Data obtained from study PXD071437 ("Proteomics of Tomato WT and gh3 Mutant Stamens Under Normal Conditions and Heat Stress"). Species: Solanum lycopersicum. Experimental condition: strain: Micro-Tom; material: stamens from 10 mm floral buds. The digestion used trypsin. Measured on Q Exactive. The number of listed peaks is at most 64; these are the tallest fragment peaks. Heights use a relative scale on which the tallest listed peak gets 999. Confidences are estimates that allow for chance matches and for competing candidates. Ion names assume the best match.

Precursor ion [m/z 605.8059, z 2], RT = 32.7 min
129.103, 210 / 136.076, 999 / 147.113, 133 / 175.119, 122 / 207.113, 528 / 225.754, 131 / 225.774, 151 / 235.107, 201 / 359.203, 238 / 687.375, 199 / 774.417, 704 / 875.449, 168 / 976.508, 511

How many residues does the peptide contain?
Length: 11 residues.

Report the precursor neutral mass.
The neutral mass is 1209.597 Da, from (m/z − 1.00728) × 2.

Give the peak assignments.
136.08 imm. Y; 175.12 y1; 207.11 a2; 235.11 b2; 359.20 y3; 687.38 y6; 774.42 y7; 875.45 y8; 976.51 y9

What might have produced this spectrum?
YATTSSQLPSR
Posterior probability: 0.99

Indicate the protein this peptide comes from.
Isocitrate lyase (LOC101247324, A0A3Q7GND4), residues 366 to 376.

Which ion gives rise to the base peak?
That's imm. Y at m/z 136.076, in other words the immonium ion of tyrosine.